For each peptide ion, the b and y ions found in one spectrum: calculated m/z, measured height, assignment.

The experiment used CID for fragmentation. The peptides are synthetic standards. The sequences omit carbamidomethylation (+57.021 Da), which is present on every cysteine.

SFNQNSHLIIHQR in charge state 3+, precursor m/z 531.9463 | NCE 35
(175.1190 0.002) = y1
(220.6219 0.007) = y3^2+
(235.1077 0.042) = b2
(277.1639 0.009) = y4^2+
(303.1775 0.012) = y2
(333.7059 0.006) = y5^2+
(349.1506 0.011) = b3
(390.2480 0.011) = y6^2+
(408.1752 0.003) = b7^2+
(440.2365 0.038) = y3
(458.7774 0.015) = y7^2+
(464.7172 0.014) = b8^2+
(477.2092 0.007) = b4
(521.2593 0.030) = b9^2+
(553.3205 0.058) = y4
(559.3149 0.052) = y9^2+
(577.8013 0.005) = b10^2+
(591.2521 0.004) = b5
(623.3442 0.092) = y10^2+
(646.3307 0.016) = b11^2+
(666.4045 0.021) = y5
(678.2842 0.003) = b6
(680.3657 1.000) = y11^2+
(710.3600 0.003) = b12^2+
(753.8998 0.013) = y12^2+
(779.4886 0.009) = y6
(815.3431 0.005) = b7
(916.5475 0.003) = y7
(928.4272 0.008) = b8
(1003.5796 0.002) = y8
(1041.5112 0.007) = b9
(1117.6226 0.001) = y9
(1154.5953 0.002) = b10

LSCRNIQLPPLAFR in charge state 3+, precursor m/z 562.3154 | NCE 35
(175.1190 0.001) = y1
(197.1159 0.002) = y3^2+
(201.1234 0.010) = b2
(302.1843 0.056) = y5^2+
(316.1527 0.003) = b5^2+
(322.1874 0.008) = y2
(350.7107 0.983) = y6^2+
(372.6947 0.030) = b6^2+
(393.2245 0.024) = y3
(407.2527 0.090) = y7^2+
(436.7240 0.377) = b7^2+
(471.2820 0.102) = y8^2+
(493.2660 0.754) = b8^2+
(506.3085 0.019) = y4
(517.2551 0.010) = b4
(527.8240 0.019) = y9^2+
(541.7924 0.232) = b9^2+
(584.8455 0.004) = y10^2+
(590.3188 0.008) = b10^2+
(603.3613 0.213) = y5
(631.2980 0.018) = b5
(646.8608 0.019) = b11^2+
(662.8961 0.011) = y11^2+
(682.3794 0.013) = b12^2+
(700.4141 1.000) = y6
(742.9114 0.135) = y12^2+
(744.3821 0.060) = b6
(755.9136 0.009) = b13^2+
(786.4274 0.047) = y13^2+
(813.4981 0.144) = y7
(872.4407 0.093) = b7
(941.5567 0.036) = y8
(985.5248 0.288) = b8

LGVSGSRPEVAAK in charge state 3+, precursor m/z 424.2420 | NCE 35
(145.0972 0.001) = y3^2+
(147.1128 0.007) = y1
(171.1128 0.065) = b2
(218.1499 0.002) = y2
(259.1526 0.001) = y5^2+
(270.1812 0.059) = b3
(289.1870 0.001) = y3
(307.6790 0.004) = y6^2+
(329.1876 0.012) = b7^2+
(357.2133 0.033) = b4
(377.7140 0.001) = b8^2+
(388.2554 0.008) = y4
(414.2347 0.017) = b5
(429.2456 0.014) = y8^2+
(442.2352 0.003) = b9^2+
(457.7563 0.281) = y9^2+
(501.2667 1.000) = b6
(501.2724 1.000) = y10^2+
(517.2980 0.001) = y5
(527.2880 0.006) = b11^2+
(550.8066 0.684) = y11^2+
(562.8066 0.009) = b12^2+
(579.3173 0.875) = y12^2+
(614.3508 0.013) = y6
(657.3679 0.002) = b7
(770.4519 0.002) = y7
(857.4839 0.001) = y8
(883.4632 0.001) = b9
(1053.5687 0.001) = b11

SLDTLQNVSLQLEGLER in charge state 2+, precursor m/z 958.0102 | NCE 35
(304.1616 0.039) = y2
(316.1503 0.007) = b3
(417.1980 0.041) = b4
(417.2456 0.041) = y3
(474.2671 0.244) = y4
(479.2718 0.003) = y8^2+
(530.2820 0.048) = b5
(572.3220 0.006) = y10^2+
(603.3097 0.177) = y5
(629.3435 0.004) = y11^2+
(658.3406 0.035) = b6
(693.3728 0.012) = y12^2+
(716.3937 0.279) = y6
(749.9149 0.013) = y13^2+
(772.3835 0.044) = b7
(800.4387 0.027) = y14^2+
(844.4523 0.325) = y7
(857.9521 0.052) = y15^2+
(871.4520 0.305) = b8
(914.4942 0.017) = y16^2+
(957.5364 0.002) = y8
(958.4840 0.001) = b9
(1044.5684 1.000) = y9
(1071.5681 0.064) = b10
(1143.6368 0.174) = y10
(1199.6266 0.097) = b11
(1257.6797 0.285) = y11
(1312.7107 0.084) = b12
(1385.7383 0.214) = y12
(1441.7533 0.107) = b13
(1498.7748 0.043) = b14
(1498.8224 0.043) = y13
(1599.8701 0.007) = y14
(1611.8589 0.045) = b15
(1714.8970 0.004) = y15
(1740.9014 0.026) = b16

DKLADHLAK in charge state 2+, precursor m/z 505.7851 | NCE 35
(147.1128 0.031) = y1
(218.1499 0.080) = y2
(244.1292 0.243) = b2
(272.1423 0.008) = b5^2+
(292.1635 0.005) = y5^2+
(327.6821 0.007) = y6^2+
(331.2340 0.073) = y3
(357.2133 0.246) = b3
(384.2242 0.041) = y7^2+
(397.2138 0.029) = b7^2+
(428.2504 0.158) = b4
(432.7323 0.080) = b8^2+
(448.2716 0.723) = y8^2+
(468.2929 0.646) = y4
(543.2773 0.463) = b5
(583.3198 0.202) = y5
(654.3569 0.703) = y6
(680.3362 0.058) = b6
(767.4410 1.000) = y7
(793.4203 0.181) = b7
(864.4574 0.302) = b8
(895.5359 0.001) = y8

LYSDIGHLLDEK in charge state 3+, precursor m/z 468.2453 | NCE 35
(147.1128 0.005) = y1
(196.0948 0.001) = y3^2+
(276.1554 0.194) = y2
(277.1547 0.172) = b2
(309.1789 0.002) = y5^2+
(364.1867 0.012) = b3
(377.7083 0.026) = y6^2+
(391.1823 0.009) = y3
(393.6927 0.005) = b7^2+
(406.2191 0.023) = y7^2+
(450.2347 0.043) = b8^2+
(462.7611 0.005) = y8^2+
(479.2137 0.024) = b4
(504.2664 0.013) = y4
(506.7767 0.004) = b9^2+
(520.2745 0.044) = y9^2+
(563.7906 1.000) = y10^2+
(564.2902 0.870) = b10^2+
(592.2977 0.019) = b5
(617.3505 0.020) = y5
(628.8115 0.006) = b11^2+
(645.3223 0.215) = y11^2+
(649.3192 0.056) = b6
(754.4094 0.011) = y6
(786.3781 0.003) = b7
(811.4308 0.015) = y7
(899.4622 0.003) = b8
(924.5149 0.003) = y8
(1012.5462 0.001) = b9
(1039.5419 0.001) = y9
(1126.5739 0.001) = y10
(1127.5731 0.001) = b10

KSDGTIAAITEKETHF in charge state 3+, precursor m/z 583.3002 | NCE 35
(166.0842 0.011) = b3^2+
(166.0863 0.011) = y1
(216.1343 0.014) = b2
(245.1188 0.001) = b5^2+
(267.1214 0.001) = y4^2+
(301.6609 0.006) = b6^2+
(303.1452 0.044) = y2
(331.1612 0.043) = b3
(331.1689 0.043) = y5^2+
(337.1794 0.013) = b7^2+
(372.6980 0.024) = b8^2+
(388.1827 0.009) = b4
(395.6901 0.006) = y6^2+
(404.1928 0.100) = y3
(429.2400 0.009) = b9^2+
(446.2140 0.126) = y7^2+
(479.7638 0.049) = b10^2+
(489.2303 0.015) = b5
(502.7560 0.060) = y8^2+
(533.2354 0.083) = y4
(538.2745 0.043) = y9^2+
(573.7931 0.071) = y10^2+
(602.3144 0.181) = b6
(608.3326 0.010) = b12^2+
(630.3351 0.035) = y11^2+
(661.3304 0.097) = y5
(672.8539 0.157) = b13^2+
(673.3515 0.157) = b7
(680.8590 0.017) = y12^2+
(709.3698 0.145) = y13^2+
(723.3777 0.153) = b14^2+
(744.3887 0.185) = b8
(766.8832 0.190) = y14^2+
(790.3730 0.099) = y6
(791.9072 0.205) = b15^2+
(810.3992 1.000) = y15^2+
(857.4727 0.075) = b9
(891.4207 0.199) = y7
(958.5204 0.016) = b10
(1004.5048 0.050) = y8
(1075.5419 0.030) = y9
(1087.5630 0.031) = b11
(1146.5790 0.031) = y10
(1215.6580 0.003) = b12
(1259.6631 0.001) = y11
(1417.7322 0.001) = y13
(1445.7482 0.001) = b14

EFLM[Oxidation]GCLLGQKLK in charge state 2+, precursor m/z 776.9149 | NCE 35
(260.1969 0.098) = y2
(277.1183 0.097) = b2
(343.7316 0.014) = y6^2+
(388.2918 0.174) = y3
(390.2024 0.146) = b3
(400.2737 0.052) = y7^2+
(480.2890 0.116) = y8^2+
(516.3504 0.599) = y4
(537.2377 0.143) = b4
(573.3719 0.373) = y5
(582.3174 0.137) = y10^2+
(594.2592 0.069) = b5
(638.8594 0.404) = y11^2+
(647.3201 0.184) = b11^2+
(686.4559 0.256) = y6
(703.8622 0.142) = b12^2+
(712.3936 1.000) = y12^2+
(754.2899 0.515) = b6
(799.5400 0.167) = y7
(867.3739 0.022) = b7
(959.5707 0.067) = y8
(980.4580 0.067) = b8
(1016.5921 0.255) = y9
(1037.4795 0.066) = b9
(1163.6276 0.129) = y10
(1165.5381 0.093) = b10
(1276.7115 0.084) = y11
(1293.6329 0.009) = b11
(1406.7170 0.143) = b12
(1423.7800 0.051) = y12

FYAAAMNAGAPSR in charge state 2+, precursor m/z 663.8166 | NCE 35
(262.1510 0.015) = y2
(279.6534 0.001) = y6^2+
(311.1390 0.196) = b2
(359.2037 1.000) = y3
(382.1761 0.194) = b3
(402.1951 0.006) = y8^2+
(430.2408 0.314) = y4
(437.7136 0.007) = y9^2+
(453.2133 0.122) = b4
(473.2322 0.004) = y10^2+
(487.2623 0.481) = y5
(508.7507 0.121) = y11^2+
(524.2504 0.193) = b5
(558.2994 0.203) = y6
(590.2824 0.035) = y12^2+
(655.2908 0.331) = b6
(672.3423 0.346) = y7
(769.3338 0.056) = b7
(803.3829 0.477) = y8
(840.3709 0.168) = b8
(874.4200 0.424) = y9
(897.3923 0.149) = b9
(945.4571 0.265) = y10
(968.4294 0.598) = b10
(1016.4942 0.363) = y11
(1065.4822 0.009) = b11
(1152.5143 0.044) = b12
(1179.5575 0.007) = y12

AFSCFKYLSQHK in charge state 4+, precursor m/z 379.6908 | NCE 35
(138.0816 0.001) = y3^3+
(147.1128 0.003) = y1
(167.0923 0.001) = y4^3+
(204.7870 0.001) = y5^3+
(206.6188 0.001) = y3^2+
(219.1128 0.047) = b2
(250.1348 0.003) = y4^2+
(259.1414 0.001) = y6^3+
(284.1717 0.003) = y2
(301.8398 0.005) = y7^3+
(306.1448 0.001) = b3
(306.6768 0.003) = y5^2+
(350.8625 0.037) = y8^3+
(388.2085 0.005) = y6^2+
(404.2061 0.009) = y9^3+
(412.2303 0.004) = y3
(433.2168 1.000) = y10^3+
(452.2560 0.005) = y7^2+
(457.2168 0.008) = b11^3+
(466.1755 0.002) = b4
(482.2396 0.325) = y11^3+
(499.2623 0.014) = y4
(509.2468 0.003) = b8^2+
(525.7902 0.050) = y8^2+
(552.7628 0.001) = b9^2+
(605.8055 0.014) = y9^2+
(612.3464 0.003) = y5
(613.2439 0.001) = b5
(649.3215 0.011) = y10^2+
(685.3215 0.001) = b11^2+
(741.3389 0.001) = b6
(775.4097 0.001) = y6
(903.5047 0.001) = y7
(904.4022 0.001) = b7
(1017.4863 0.001) = b8

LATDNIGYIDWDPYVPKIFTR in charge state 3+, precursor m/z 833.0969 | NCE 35
(276.1666 0.004) = y2
(286.1761 0.020) = b3
(332.7107 0.006) = y5^2+
(381.2371 0.114) = y6^2+
(401.2031 0.047) = b4
(423.2350 0.047) = y3
(430.7713 0.040) = y7^2+
(512.3029 0.006) = y8^2+
(515.2460 0.085) = b5
(536.3191 0.033) = y4
(560.8293 1.000) = y9^2+
(618.3428 0.066) = y10^2+
(628.3301 0.263) = b6
(664.4141 0.038) = y5
(685.3515 0.026) = b7
(711.3824 0.463) = y11^2+
(761.4669 0.355) = y6
(768.8959 0.625) = y12^2+
(825.4379 0.211) = y13^2+
(848.4149 0.036) = b8
(860.5353 0.051) = y7
(906.9696 0.524) = y14^2+
(961.4989 0.066) = b9
(981.4858 0.001) = b17^2+
(1023.5986 0.015) = y8
(1038.0278 0.005) = b18^2+
(1076.5259 0.055) = b10
(1111.5620 0.011) = b19^2+
(1120.6514 0.235) = y9
(1157.0812 0.853) = y19^2+
(1162.0859 0.002) = b20^2+
(1235.6783 0.022) = y10
(1262.6052 0.009) = b11
(1377.6321 0.118) = b12
(1421.7576 0.019) = y11
(1474.6849 0.001) = b13
(1536.7845 0.006) = y12
(1637.7482 0.005) = b14
(1736.8167 0.012) = b15

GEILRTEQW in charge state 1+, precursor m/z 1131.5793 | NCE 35
(333.1557 0.004) = y2
(413.2395 0.012) = b4
(462.1983 0.002) = y3
(563.2460 0.007) = y4
(569.3406 0.106) = b5
(670.3882 0.036) = b6
(719.3471 0.023) = y5
(799.4308 0.344) = b7
(832.4312 0.025) = y6
(927.4894 0.179) = b8
(945.5153 1.000) = y7
(1074.5579 0.005) = y8

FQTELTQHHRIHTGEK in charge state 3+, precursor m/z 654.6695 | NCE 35
(276.1343 0.079) = b2
(276.1554 0.079) = y2
(286.1454 0.001) = y5^2+
(333.1768 0.003) = y3
(377.1819 0.011) = b3
(420.7379 0.008) = y7^2+
(434.2245 0.013) = y4
(489.2674 0.044) = y8^2+
(493.2405 0.005) = b8^2+
(506.2245 0.009) = b4
(557.7969 0.055) = y9^2+
(561.7700 0.003) = b9^2+
(571.2834 0.013) = y5
(619.3086 0.011) = b5
(621.8262 0.014) = y10^2+
(639.8206 0.023) = b10^2+
(672.3500 0.060) = y11^2+
(684.3675 0.013) = y6
(696.3625 0.003) = b11^2+
(720.3563 0.015) = b6
(728.8920 0.096) = y12^2+
(764.8920 0.019) = b12^2+
(793.4133 0.177) = y13^2+
(840.4686 0.013) = y7
(843.9266 1.000) = b14^2+
(843.9371 1.000) = y14^2+
(848.4149 0.006) = b7
(907.9664 0.046) = y15^2+
(908.4479 0.046) = b15^2+
(977.5275 0.004) = y8
(985.4738 0.013) = b8
(1114.5864 0.002) = y9
(1122.5327 0.006) = b9

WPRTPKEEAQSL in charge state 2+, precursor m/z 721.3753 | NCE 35
(219.1339 0.026) = y2
(284.1393 0.028) = b2
(347.1925 0.069) = y3
(402.7085 0.003) = y7^2+
(418.2296 0.089) = y4
(440.2405 0.120) = b3
(448.2429 0.044) = b7^2+
(451.2349 0.008) = y8^2+
(501.7588 0.065) = y9^2+
(512.7642 0.143) = b8^2+
(541.2881 0.267) = b4
(547.2722 0.120) = y5
(548.2827 0.215) = b9^2+
(579.8093 0.283) = y10^2+
(612.3120 1.000) = b10^2+
(628.3357 0.331) = y11^2+
(638.3409 0.466) = b5
(655.8280 0.920) = b11^2+
(676.3148 0.110) = y6
(766.4359 0.292) = b6
(804.4098 0.024) = y7
(895.4785 0.214) = b7
(901.4625 0.193) = y8
(1002.5102 0.098) = y9
(1024.5210 0.398) = b8
(1095.5582 0.291) = b9
(1158.6113 0.056) = y10
(1223.6167 0.011) = b10
(1255.6641 0.029) = y11
(1310.6488 0.001) = b11